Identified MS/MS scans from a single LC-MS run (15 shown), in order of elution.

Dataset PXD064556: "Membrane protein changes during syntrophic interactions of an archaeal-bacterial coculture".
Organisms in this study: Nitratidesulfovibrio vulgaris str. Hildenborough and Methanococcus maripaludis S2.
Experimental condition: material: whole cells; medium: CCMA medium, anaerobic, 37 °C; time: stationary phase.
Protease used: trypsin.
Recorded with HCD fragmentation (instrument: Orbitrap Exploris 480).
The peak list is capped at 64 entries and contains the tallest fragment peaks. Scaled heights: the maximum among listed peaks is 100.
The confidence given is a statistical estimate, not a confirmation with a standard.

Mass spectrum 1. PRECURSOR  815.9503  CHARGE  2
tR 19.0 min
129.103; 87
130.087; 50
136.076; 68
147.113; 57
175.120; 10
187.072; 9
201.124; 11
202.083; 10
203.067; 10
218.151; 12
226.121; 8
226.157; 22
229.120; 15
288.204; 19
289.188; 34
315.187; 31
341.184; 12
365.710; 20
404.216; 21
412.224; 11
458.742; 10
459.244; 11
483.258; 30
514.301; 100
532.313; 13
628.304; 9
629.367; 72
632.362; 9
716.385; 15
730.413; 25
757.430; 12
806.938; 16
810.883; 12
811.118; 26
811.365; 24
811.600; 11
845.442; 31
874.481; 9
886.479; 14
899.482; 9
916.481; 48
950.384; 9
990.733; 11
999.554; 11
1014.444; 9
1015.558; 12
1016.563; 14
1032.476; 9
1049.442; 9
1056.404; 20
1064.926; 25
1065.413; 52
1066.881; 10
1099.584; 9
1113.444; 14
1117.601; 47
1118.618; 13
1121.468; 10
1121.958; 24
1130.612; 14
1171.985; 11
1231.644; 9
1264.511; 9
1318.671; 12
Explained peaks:
175.120 y1
288.204 y2
341.184 internal KDP
514.301 y4
716.385 y12++
757.430 y6
806.938 prec-H2O++
874.481 b8
886.479 y7
999.554 y8
1099.584 b10-H2O
1117.601 b10
1130.612 y9
1231.644 y10
1318.671 y11
Peptide call: KALSTMLEKDPEIR [0.99]
Molecular formula: C70H123N19O23S; Monoisotopic mass: 1629.8760 Da; Error: +6.2 ppm; From protein: Protein-glutamate methylesterase/protein-glutamine glutaminase 2 (cheB2, P62637)

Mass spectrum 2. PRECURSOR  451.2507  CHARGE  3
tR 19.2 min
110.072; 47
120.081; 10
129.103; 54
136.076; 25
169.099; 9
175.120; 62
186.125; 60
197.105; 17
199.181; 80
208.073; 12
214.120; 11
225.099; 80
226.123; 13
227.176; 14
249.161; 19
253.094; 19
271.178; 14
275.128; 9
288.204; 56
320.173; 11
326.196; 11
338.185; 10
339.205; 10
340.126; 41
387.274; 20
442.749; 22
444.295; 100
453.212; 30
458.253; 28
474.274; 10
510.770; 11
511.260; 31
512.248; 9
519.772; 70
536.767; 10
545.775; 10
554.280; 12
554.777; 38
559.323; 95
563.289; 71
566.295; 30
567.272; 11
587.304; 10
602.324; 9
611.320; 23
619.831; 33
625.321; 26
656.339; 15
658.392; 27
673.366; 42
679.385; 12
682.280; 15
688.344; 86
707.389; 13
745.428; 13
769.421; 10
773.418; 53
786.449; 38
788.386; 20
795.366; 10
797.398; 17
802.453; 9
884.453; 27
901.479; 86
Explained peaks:
110.072 imm(H)
175.120 y1
197.105 internal SH-CO
199.181 a2
225.099 internal SH
227.176 b2
253.094 internal HD
271.178 y2-NH3
288.204 y2
320.173 internal ISH-H2O
338.185 internal ISH
340.126 internal SHD
387.274 y3
444.295 y4
453.212 internal ISHD
510.770 y9-H2O++
511.260 y9-NH3++
519.772 y9++
554.280 y10-H2O++
554.777 y10-NH3++
559.323 y5
563.289 y10++
566.295 b5
611.320 y11-NH3++
619.831 y11++
656.339 y6-NH3
673.366 y6
679.385 b6
769.421 y7-NH3
786.449 y7
884.453 y8-NH3
901.479 y8
Peptide call: IISHDLNDGVLR [0.99]
Molecular formula: C58H98N18O19; Monoisotopic mass: 1350.7256 Da; Error: +3.5 ppm; From protein: Alanyl-tRNA synthetase family protein, putative (DVU_2642, Q728G1)

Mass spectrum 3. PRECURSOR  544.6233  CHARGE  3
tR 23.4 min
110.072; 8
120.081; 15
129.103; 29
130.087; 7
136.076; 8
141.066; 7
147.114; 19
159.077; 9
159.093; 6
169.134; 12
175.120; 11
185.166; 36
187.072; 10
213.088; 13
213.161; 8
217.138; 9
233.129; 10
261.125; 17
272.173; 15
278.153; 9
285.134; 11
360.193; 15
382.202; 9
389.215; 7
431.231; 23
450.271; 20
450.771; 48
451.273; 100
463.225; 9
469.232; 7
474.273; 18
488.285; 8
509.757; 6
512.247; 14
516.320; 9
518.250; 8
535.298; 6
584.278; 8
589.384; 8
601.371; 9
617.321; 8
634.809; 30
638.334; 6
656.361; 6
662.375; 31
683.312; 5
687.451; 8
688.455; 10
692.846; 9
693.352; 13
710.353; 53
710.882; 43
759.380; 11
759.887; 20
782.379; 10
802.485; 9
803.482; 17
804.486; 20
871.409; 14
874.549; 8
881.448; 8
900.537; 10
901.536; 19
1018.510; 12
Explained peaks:
110.072 imm(H)
120.081 imm(F)
129.103 y1-H2O
130.087 y1-NH3
147.114 y1
185.166 a2
213.161 b2
261.125 y2-NH3
278.153 y2
509.757 y8++
617.321 y10++
683.312 y5
710.353 y12++
759.887 y13++
782.379 y6
881.448 y7
1018.510 y8
Peptide call: LVGESKHVVEEFMK [0.99]
Molecular formula: C73H118N18O22S; Monoisotopic mass: 1630.8389 Da; Error: +5.6 ppm; From protein: Methyl coenzyme M reductase, component A2 (atwA, Q6LZK7)

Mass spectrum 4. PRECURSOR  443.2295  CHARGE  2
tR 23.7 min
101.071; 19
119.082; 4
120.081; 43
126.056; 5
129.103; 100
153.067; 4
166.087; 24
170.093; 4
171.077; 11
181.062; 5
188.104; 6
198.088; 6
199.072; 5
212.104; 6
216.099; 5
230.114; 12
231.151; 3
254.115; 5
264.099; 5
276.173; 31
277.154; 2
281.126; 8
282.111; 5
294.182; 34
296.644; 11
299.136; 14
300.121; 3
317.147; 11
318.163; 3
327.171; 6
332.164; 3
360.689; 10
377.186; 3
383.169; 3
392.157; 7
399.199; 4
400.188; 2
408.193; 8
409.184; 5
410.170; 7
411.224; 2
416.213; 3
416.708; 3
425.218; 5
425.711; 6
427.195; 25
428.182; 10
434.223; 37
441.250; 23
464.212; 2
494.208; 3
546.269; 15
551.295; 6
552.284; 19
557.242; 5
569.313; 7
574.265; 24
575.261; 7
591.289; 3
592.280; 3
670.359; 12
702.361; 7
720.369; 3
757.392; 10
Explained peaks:
101.071 a1
120.081 imm(F)
166.087 y1
188.104 a2
198.088 b2-H2O
199.072 b2-NH3
212.104 internal TQ-H2O
216.099 b2
230.114 internal TQ
276.173 y2-H2O
277.154 y2-NH3
294.182 y2
299.136 b3-H2O
300.121 b3-NH3
317.147 b3
327.171 y5-NH3++
360.689 b6++
377.186 internal TQF
427.195 b4-H2O
428.182 b4-NH3
434.223 prec-H2O++
441.250 y3
552.284 y4-NH3
569.313 y4
574.265 b5-H2O
592.280 b5
670.359 y5
702.361 b6-H2O
720.369 b6
757.392 y6
Peptide call: QSTQFKF [0.99]
Molecular formula: C41H60N10O12; Monoisotopic mass: 884.4392 Da; Error: +5.9 ppm; From protein: Sulfite reductase, dissimilatory-type subunit beta (dsvB, P45575)

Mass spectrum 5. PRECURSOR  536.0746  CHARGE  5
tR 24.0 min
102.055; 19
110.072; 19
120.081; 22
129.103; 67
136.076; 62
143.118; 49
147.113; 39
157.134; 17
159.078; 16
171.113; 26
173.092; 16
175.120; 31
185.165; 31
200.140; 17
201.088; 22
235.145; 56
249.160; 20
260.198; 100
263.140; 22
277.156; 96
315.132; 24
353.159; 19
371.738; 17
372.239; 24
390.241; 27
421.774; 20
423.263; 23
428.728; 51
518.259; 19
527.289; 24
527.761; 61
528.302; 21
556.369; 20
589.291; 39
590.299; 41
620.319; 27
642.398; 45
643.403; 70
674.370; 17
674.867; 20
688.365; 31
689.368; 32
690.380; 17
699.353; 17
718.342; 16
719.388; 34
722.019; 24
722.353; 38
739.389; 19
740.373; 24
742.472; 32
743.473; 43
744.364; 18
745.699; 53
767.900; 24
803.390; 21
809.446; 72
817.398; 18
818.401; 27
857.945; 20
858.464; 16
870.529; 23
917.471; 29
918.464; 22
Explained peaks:
102.055 imm(E)
110.072 imm(H)
136.076 imm(Y)
143.118 a2
171.113 b2
175.120 y1
527.289 b11-H2O++
722.019 y18+++
722.353 y18+++ M+1
740.373 y6
745.699 y19+++
803.390 y13++
Peptide call: VASAIAAEETKYEASTWKHEDLAR [0.90]
Molecular formula: C117H182N32O40; Monoisotopic mass: 2675.3191 Da; Error: +6.5 ppm; From protein: Vitamin B12-dependent ribonucleotide reductase (DVU_3379, Q725P5)

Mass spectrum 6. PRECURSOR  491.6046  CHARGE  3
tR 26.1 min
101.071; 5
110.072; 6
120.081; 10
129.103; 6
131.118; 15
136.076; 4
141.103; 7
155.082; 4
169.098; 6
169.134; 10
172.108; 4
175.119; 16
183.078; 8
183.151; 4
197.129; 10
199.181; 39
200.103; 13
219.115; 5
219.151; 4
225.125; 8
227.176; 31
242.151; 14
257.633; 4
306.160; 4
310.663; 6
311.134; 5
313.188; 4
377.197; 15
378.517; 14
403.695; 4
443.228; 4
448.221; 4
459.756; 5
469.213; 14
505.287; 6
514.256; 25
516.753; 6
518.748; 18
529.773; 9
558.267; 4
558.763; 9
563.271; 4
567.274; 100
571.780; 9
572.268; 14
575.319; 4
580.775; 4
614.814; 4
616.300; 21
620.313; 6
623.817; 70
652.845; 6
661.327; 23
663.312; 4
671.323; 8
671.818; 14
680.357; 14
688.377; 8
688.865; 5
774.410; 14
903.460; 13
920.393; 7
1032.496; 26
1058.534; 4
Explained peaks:
169.134 internal PV-CO
175.119 y1
197.129 internal PV
199.181 a2
227.176 b2
310.663 y5++
378.517 y10+++
403.695 y7++
469.213 y8++
505.287 y4
518.748 y9++
558.267 y10-H2O++
558.763 y10-NH3++
567.274 y10++
614.814 y11-H2O++
620.313 y5
623.817 y11++
680.357 y12++
920.393 y8-NH3
Peptide call: IILPVMADDSSRR [0.99]
Molecular formula: C62H109N19O20S; Monoisotopic mass: 1471.7817 Da; Error: +7.0 ppm; From protein: ATPase domain protein (DVU_1109, Q72D22)
Further peaks fit a co-eluting peptide: IQAQEELFHAMR (3+, m/z 491.58): b2 242.151, y2 306.160, b3 313.188, y3 377.197, y4 514.256, y5 661.327, y6 774.410, y7 903.460, y8 1032.496

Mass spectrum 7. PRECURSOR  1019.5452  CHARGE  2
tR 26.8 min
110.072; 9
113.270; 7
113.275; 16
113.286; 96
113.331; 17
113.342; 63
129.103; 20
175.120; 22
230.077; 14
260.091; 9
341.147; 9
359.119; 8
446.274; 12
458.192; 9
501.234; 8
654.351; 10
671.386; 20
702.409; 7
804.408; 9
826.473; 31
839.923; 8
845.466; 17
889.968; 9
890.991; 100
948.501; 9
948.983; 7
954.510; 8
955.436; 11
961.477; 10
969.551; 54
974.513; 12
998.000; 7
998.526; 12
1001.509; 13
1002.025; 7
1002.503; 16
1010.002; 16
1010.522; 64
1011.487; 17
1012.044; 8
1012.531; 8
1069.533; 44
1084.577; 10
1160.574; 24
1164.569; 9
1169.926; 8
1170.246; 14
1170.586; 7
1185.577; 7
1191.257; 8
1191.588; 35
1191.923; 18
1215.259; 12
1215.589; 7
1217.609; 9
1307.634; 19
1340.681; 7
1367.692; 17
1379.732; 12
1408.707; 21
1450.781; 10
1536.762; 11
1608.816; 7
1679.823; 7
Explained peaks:
175.120 y1
446.274 y4
458.192 b5
671.386 y7
826.473 y17++
890.991 y18++
948.501 y19++
954.510 b10
969.551 y10
1069.533 b11
1084.577 y11
1367.692 b14
1379.732 y14-NH3
1450.781 y15-NH3
Peptide call: AADEALAGVRDGQLPGALASR [0.90]
Molecular formula: C85H144N28O30; Monoisotopic mass: 2037.0603 Da; Error: +7.6 ppm; From protein: Periplasmic chaperone PpiD (DVU_1065, Q72D64)

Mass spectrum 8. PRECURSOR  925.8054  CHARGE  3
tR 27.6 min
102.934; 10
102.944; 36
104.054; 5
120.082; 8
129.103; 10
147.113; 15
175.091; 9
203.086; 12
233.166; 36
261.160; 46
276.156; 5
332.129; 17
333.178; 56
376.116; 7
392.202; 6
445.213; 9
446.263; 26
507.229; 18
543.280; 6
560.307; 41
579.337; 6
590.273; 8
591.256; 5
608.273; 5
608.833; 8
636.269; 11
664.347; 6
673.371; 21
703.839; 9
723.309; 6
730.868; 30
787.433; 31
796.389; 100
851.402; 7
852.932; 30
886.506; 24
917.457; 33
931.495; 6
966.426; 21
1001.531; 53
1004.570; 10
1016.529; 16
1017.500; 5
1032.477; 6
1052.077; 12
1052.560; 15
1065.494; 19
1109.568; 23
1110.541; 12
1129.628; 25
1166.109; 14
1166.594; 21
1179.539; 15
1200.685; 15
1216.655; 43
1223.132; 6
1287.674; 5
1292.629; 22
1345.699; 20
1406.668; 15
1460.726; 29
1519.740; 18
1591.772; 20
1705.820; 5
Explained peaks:
104.054 imm(M)
175.091 a2
203.086 b2
332.129 b3
445.213 b4
579.337 y5
1004.570 y9
1016.529 y19++
1109.568 y21++
1166.109 y22++
1200.685 y11
1292.629 b25-NH3++
Peptide call: AMELLDAGNTTTYGHPVPTQVPLGHR [0.90]
Molecular formula: C121H191N35O38S; Monoisotopic mass: 2774.3810 Da; Error: +4.8 ppm; From protein: Hydroxylamine reductase (hcp, A0A0H3A6S9)
Further peaks fit a co-eluting peptide: FLMDESKDVNINIGEK (2+, m/z 926.47): y1 147.113, b2 261.160, y2 276.156, y3 333.178, b3 392.202, y4 446.263, b4 507.229, y5 560.307, b5 636.269, b6 723.309, y7 787.433, b7 851.402, y8 886.506, b8 966.426, y9 1001.531, b9 1065.494, y10 1129.628, b10 1179.539, y11 1216.655, y12 1345.699, b12 1406.668, y13 1460.726, y14 1591.772, b15 1705.820

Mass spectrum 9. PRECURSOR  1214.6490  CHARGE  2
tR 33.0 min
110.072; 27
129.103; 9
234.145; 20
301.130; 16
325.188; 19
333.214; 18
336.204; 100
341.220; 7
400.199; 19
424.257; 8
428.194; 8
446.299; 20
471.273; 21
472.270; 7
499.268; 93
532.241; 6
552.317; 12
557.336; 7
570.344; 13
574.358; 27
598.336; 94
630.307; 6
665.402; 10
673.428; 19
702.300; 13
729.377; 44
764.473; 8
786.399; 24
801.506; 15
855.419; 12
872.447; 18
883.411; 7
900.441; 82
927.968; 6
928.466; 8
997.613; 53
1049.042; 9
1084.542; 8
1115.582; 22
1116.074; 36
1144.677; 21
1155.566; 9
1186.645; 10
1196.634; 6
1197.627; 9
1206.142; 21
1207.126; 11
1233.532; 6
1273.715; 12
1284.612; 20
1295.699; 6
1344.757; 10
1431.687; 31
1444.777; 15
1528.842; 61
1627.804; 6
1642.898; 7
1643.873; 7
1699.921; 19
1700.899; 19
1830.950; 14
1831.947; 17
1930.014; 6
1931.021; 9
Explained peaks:
110.072 imm(H)
129.103 y1-H2O
234.145 y2
301.130 internal HY
325.188 internal PVQ
333.214 y3
336.204 b3
341.220 internal VQL
400.199 internal VHY
424.257 internal PVQV
446.299 y4
471.273 a4
499.268 b4
532.241 internal PSAEF
552.317 internal PVQVQ
557.336 y5-NH3
570.344 a5
574.358 y5
598.336 b5
665.402 internal PVQVQL
673.428 y6
729.377 b6
786.399 b7
872.447 a8
883.411 b8-NH3
900.441 b8
927.968 b17++
928.466 b17++ M+1
997.613 y9
1115.582 y20++
1116.074 y20++ M+1
1144.677 y10
1155.566 b11
1273.715 y11
1284.612 b12
1344.757 y12
1431.687 b13
1528.842 y14
1627.804 b15
1642.898 y15
1699.921 y16
1830.950 y17
1831.947 y17 M+1
1930.014 y18
1931.021 y18 M+1
Peptide call: VVHYVMGNPSAEFPVQVQLVSK [0.99]
Molecular formula: C111H174N28O31S; Monoisotopic mass: 2427.2621 Da; Error: +8.8 ppm; From protein: Large ribosomal subunit protein uL16 (rpl10e, Q6LXR0)

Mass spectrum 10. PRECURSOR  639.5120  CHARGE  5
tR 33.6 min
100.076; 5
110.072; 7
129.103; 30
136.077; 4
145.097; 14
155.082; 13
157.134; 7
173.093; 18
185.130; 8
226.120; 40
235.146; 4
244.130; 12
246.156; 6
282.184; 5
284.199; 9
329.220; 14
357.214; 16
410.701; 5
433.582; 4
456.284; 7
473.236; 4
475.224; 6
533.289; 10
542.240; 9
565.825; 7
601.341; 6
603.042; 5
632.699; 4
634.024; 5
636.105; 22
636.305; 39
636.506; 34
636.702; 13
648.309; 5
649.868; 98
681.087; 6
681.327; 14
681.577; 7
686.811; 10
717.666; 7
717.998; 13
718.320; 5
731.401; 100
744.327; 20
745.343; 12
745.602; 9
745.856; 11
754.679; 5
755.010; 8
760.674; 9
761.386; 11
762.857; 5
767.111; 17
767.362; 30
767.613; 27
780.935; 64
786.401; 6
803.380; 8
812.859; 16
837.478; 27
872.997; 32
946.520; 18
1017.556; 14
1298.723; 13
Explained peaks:
110.072 imm(H)
246.156 y2
410.701 y7++
473.236 b5
475.224 y8++
542.240 y13+++
636.105 prec-NH3^5
636.305 prec-NH3^5 M+1
636.506 prec-NH3^5 M+2
636.702 prec-NH3^5 M+3
686.811 y11++
717.666 y18+++
717.998 y18+++ M+1
744.327 y12++
760.674 y19+++
786.401 b8
803.380 y20+++
812.859 y13++
Peptide call: KSAADLAEKEGLENIHDFFEESSRDEAR [0.90]
Molecular formula: C135H209N39O51; Monoisotopic mass: 3192.4960 Da; Error: +8.6 ppm; From protein: Rubrerythrin (MMP1136, Q6LY55)
Further peaks fit a co-eluting peptide: ATALVYPALAGKLDGMAVR (3+, m/z 639.70): b2 173.093, b3 244.130, b4 357.214, b5 456.284, y5 533.289, y9 946.520, y10 1017.556, y13 1298.723

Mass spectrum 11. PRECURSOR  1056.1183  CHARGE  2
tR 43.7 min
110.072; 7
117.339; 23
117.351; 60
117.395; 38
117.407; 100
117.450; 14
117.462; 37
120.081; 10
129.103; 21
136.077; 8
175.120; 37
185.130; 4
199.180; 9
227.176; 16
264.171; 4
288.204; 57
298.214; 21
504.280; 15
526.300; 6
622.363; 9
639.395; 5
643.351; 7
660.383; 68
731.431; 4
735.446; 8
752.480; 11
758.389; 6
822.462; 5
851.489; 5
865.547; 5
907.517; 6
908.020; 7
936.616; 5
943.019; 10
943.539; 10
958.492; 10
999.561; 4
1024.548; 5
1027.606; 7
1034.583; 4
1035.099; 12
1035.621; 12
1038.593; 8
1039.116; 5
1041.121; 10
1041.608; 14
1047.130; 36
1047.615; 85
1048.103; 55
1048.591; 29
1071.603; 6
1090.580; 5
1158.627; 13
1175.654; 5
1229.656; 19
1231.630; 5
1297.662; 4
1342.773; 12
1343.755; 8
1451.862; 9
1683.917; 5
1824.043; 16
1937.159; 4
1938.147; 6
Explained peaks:
175.120 y1
185.130 internal LA
199.180 a2
227.176 b2
288.204 y2
298.214 b3
504.280 y4
622.363 b7-NH3
639.395 b7
643.351 y5-NH3
660.383 y5
735.446 b8-NH3
752.480 b8
758.389 y6-NH3
822.462 y15++
865.547 b9
907.517 y17++
908.020 y17++ M+1
943.019 y18++
958.492 y8-NH3
999.561 y19++
1047.130 prec-H2O++
1047.615 prec-NH3++
1071.603 y9-NH3
1158.627 y10-NH3
1175.654 y10
1229.656 y11-NH3
1451.862 b15
1683.917 y16-NH3
1824.043 b18
Peptide call: LLALGGNLLASLSIDRSELR [0.99]
Molecular formula: C92H163N27O29; Monoisotopic mass: 2110.2110 Da; Error: +5.2 ppm; From protein: Type I secretion outer membrane protein, TolC family (DVU_1013, Q72DB6)

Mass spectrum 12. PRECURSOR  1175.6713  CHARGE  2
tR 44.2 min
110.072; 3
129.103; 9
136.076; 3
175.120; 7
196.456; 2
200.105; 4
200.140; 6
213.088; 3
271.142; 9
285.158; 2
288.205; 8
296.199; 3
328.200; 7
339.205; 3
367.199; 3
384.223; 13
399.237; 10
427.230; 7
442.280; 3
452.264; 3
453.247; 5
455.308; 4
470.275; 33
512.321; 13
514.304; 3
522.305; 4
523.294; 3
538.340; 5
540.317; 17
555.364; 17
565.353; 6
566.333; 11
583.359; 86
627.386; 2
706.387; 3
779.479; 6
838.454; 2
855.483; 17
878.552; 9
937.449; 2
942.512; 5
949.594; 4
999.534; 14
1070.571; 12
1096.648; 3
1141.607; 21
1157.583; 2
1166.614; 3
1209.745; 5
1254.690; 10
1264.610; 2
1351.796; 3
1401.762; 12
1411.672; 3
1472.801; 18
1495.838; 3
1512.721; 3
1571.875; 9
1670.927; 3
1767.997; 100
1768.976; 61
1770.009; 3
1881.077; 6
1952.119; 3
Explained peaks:
175.120 y1
200.105 internal QA
200.140 b2
271.142 internal QAA
296.199 internal PVV
328.200 b3
384.223 internal QAAI
399.237 b4
442.280 a5
452.264 b5-H2O
453.247 b5-NH3
470.275 b5
512.321 y4-H2O
514.304 internal PVVAF
540.317 b11-NH3++
555.364 a6
565.353 b6-H2O
566.333 b6-NH3
583.359 b6
627.386 internal PVVAFI
779.479 b8
838.454 y7-NH3
855.483 y7
878.552 b9
942.512 y8
949.594 b10
999.534 y9
1070.571 y10
1096.648 b11
1141.607 y11
1209.745 b12
1254.690 y12
1401.762 y13
1472.801 y14
1571.875 y15
1670.927 y16
1767.997 y17
1881.077 y18
1952.119 y19
Peptide call: AKQAAIPVVAFIAAGSPPMILER [0.98]
Molecular formula: C108H180N28O28S; Monoisotopic mass: 2349.3243 Da; Error: +1.6 ppm; From protein: 5,10-methylenetetrahydromethanopterin reductase (mer, Q6M159)

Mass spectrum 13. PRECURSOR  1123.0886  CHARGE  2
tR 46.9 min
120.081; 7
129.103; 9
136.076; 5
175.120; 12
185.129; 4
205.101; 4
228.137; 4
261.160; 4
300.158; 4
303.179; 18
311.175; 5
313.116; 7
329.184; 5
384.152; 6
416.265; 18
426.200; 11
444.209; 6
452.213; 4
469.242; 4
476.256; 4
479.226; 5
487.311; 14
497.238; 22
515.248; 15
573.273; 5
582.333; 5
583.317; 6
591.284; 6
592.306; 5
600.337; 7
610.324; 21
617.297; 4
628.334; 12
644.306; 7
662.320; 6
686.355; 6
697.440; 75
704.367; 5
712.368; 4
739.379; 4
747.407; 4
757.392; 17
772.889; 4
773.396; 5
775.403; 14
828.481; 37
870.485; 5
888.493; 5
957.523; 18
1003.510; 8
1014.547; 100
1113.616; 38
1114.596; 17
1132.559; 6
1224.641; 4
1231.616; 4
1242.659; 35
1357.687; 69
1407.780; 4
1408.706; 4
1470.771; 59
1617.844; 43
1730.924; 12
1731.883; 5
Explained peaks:
120.081 imm(F)
175.120 y1
185.129 b2
261.160 internal LF
300.158 b3
303.179 y2
329.184 internal GGTL
416.265 y3
497.238 b6-H2O
515.248 b6
600.337 a7
610.324 b7-H2O
628.334 b7
697.440 y6
747.407 a8
757.392 b8-H2O
775.403 b8
828.481 y7
870.485 b9-H2O
888.493 b9
957.523 y8
1003.510 b10
1014.547 y9
1113.616 y10
1132.559 b11
1224.641 y11-H2O
1242.659 y11
1357.687 y12
1470.771 y13
1617.844 y14
1730.924 y15
Peptide call: LADGGTLFLDEVGEMPLAIQR [0.99]
Molecular formula: C99H161N25O32S; Monoisotopic mass: 2244.1460 Da; Error: +7.4 ppm; From protein: Sigma-54 dependent DNA-binding response regulator (DVU_3023, Q726T3)

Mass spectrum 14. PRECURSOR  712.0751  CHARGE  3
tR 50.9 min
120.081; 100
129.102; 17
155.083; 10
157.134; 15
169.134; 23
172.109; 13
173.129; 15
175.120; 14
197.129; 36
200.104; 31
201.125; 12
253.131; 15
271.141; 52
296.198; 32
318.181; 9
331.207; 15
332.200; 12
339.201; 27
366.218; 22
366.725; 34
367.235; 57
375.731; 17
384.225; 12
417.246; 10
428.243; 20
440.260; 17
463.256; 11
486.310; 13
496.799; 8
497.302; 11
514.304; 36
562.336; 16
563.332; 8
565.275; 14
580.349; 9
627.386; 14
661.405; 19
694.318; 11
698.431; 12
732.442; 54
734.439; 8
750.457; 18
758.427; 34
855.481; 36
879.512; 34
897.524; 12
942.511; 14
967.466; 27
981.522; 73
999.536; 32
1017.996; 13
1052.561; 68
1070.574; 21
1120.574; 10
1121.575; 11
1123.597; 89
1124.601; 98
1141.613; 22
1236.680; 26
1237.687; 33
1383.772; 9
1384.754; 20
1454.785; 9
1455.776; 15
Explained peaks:
120.081 imm(F)
155.083 a2
175.120 y1
200.104 internal AAG
296.198 internal PVV
318.181 internal VAF
332.200 internal AFI
367.235 internal PVVA
417.246 y3
428.243 y7++
514.304 internal PVVAF
627.386 internal PVVAFI
758.427 y6
855.481 y7
942.511 y8
981.522 y9-H2O
999.536 y9
1052.561 y10-H2O
1070.574 y10
1123.597 y11-H2O
1124.601 y11-H2O M+1
1141.613 y11
1236.680 y12-H2O
1237.687 y12-H2O M+1
1454.785 y14-H2O
1455.776 y14-NH3
Peptide call: [-17.0265]-QAAIPVVAFIAAGSPPMILER [0.90]
Molecular formula: C99H160N24O26S; Monoisotopic mass: 2133.1656 Da; Error: +17.7 ppm; From protein: 5,10-methylenetetrahydromethanopterin reductase (mer, Q6M159)

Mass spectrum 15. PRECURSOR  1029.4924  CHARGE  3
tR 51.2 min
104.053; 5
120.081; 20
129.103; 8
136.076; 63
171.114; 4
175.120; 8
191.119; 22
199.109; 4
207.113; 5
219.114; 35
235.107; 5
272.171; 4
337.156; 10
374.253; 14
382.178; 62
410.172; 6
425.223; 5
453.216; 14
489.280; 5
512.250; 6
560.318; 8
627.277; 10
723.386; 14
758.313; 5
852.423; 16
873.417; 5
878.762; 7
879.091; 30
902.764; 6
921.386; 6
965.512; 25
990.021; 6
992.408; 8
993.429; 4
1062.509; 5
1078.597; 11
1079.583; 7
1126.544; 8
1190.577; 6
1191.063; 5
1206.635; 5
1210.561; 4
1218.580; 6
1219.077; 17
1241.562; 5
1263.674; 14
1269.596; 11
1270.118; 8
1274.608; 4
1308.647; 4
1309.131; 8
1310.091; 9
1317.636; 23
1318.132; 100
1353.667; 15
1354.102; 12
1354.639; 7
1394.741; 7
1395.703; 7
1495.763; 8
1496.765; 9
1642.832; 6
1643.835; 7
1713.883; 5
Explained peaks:
104.053 imm(M)
120.081 imm(F)
136.076 imm(Y)
171.114 internal PT-CO
175.120 y1
191.119 a2
199.109 internal PT
207.113 internal YA-CO
219.114 b2
235.107 internal YA
374.253 y3
382.178 b3
425.223 a4
453.216 b4
489.280 y4
512.250 internal PTGGAQ
560.318 y5
723.386 y6
852.423 y7
965.512 y8
1078.597 y9
1218.580 y22++
1219.077 y22++ M+1
1263.674 y11
1317.636 y24++
1495.763 y13
1496.765 y13 M+1
1642.832 y14
1643.835 y14 M+1
1713.883 y15
Peptide call: AFYAPTGGAQDMYAFTMGQILEYADKAR [0.99]
Molecular formula: C139H204N34O42S2; Monoisotopic mass: 3085.4314 Da; Error: +7.8 ppm; From protein: CDP-glucose-4,6-dehydratase, putative (DVU_0073, Q72FZ0)